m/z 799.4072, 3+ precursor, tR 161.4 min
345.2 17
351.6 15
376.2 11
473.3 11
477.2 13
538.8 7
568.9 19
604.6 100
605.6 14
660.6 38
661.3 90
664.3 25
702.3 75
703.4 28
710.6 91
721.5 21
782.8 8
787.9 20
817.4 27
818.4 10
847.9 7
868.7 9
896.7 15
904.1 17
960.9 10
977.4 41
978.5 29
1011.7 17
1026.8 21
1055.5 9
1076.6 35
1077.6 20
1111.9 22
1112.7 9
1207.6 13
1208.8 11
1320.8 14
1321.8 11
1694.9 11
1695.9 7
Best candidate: (+229.16)-MMTAPFLDAIVC(+57.02)DPPYGIR, 0.99
Modifications: a TMT 6/10/11-plex tag on the N-terminus and carbamidomethylation on C12
Error: +2.4 ppm
Matched intensity: 78%
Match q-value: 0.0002
Taxon: Paratrimastix pyriformis
Residues the ladder does not order: M1-A4, P5-D8, P15-Y16
Assigned peaks:
345.2 17 y3
351.6 15 y6(2+)
376.2 11 n/a
473.3 11 n/a
477.2 13 n/a
538.8 7 y9(2+)
568.9 19 b8(2+)
604.6 100 b9(2+)
605.6 14 n/a
660.6 38 n/a
661.3 90 b10(2+)
664.3 25 b4
702.3 75 y6
703.4 28 y6 13C
710.6 91 b11(2+)
721.5 21 n/a
782.8 8 n/a
787.9 20 n/a
817.4 27 y7
818.4 10 n/a
847.9 7 b13(2+)
868.7 9 n/a
896.7 15 b14(2+)
904.1 17 n/a
960.9 10 n/a
977.4 41 y8
978.5 29 y8 13C
1011.7 17 n/a
1026.8 21 b16(2+)
1055.5 9 b17(2+)
1076.6 35 y9
1077.6 20 y9 13C
1111.9 22 b18(2+)
1112.7 9 n/a
1207.6 13 b9
1208.8 11 b9 13C
1320.8 14 b10
1321.8 11 b10 13C
1694.9 11 b13
1695.9 7 b13 13C

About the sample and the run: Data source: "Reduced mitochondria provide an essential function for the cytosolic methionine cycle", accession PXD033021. Taxonomy: Paratrimastix pyriformis. Conditions of this sample: material: cells; tmt channels: differential centrifugation subcellular fractions (LOPIT). Cleaved with trypsin. These are CID spectra acquired on Orbitrap Fusion. Fragment masses are of low resolution, good to about 0.5 m/z.